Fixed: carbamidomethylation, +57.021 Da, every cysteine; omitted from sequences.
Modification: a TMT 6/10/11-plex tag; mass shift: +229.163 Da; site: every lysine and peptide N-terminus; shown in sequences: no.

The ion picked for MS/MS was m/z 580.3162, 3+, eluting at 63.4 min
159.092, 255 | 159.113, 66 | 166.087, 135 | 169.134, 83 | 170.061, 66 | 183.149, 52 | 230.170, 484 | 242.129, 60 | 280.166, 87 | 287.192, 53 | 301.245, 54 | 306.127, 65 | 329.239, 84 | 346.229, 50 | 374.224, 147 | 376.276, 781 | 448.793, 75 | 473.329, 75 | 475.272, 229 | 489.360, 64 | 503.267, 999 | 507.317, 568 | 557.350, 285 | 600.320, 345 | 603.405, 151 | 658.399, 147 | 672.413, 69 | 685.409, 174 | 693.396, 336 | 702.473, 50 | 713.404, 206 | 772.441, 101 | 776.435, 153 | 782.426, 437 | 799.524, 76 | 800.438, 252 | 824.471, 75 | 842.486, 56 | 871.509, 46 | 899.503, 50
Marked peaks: 159.092 is W immonium; 230.170 is tag ion; 287.192 is b1; 346.229 is a2; 374.224 is b2; 376.276 is y1; 475.272 is a3; 503.267 is b3; 507.317 is y2; 600.320 is b4; 685.409 is a5; 693.396 is y3; 713.404 is b5; 772.441 is a6; 776.435 is y4-CH4SO; 782.426 is b6-H2O; 800.438 is b6; 871.509 is a7; 899.503 is b7
Candidates:
1. GSEPISVM[Oxidation]WMK (confidence 99%)
Mass error: +3.9 ppm | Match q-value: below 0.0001 | From protein: Titin (Ttn, A2ASS6) | Protein positions: 4837-4847 | Protein's organism: Mus musculus | Measured neutral mass: 1737.927 Da | Order not fixed by the main ion series: none
Probably mixed in: VLDTPSPPVNLK/3 at m/z 580.02, with 489.360 is y2; 557.350 is b3; 603.405 is y3; 658.399 is b4; 702.473 is y4; 799.524 is y5; 842.486 is b6

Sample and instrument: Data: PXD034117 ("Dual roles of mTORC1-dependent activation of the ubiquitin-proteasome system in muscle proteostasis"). Species of origin: Mus musculus. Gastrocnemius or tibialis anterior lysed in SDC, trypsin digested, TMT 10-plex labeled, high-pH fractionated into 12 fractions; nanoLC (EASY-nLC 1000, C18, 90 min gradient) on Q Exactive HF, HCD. Recorded for this sample: material: skeletal muscle. The digest was prepared with trypsin. These spectra were measured on Q Exactive HF.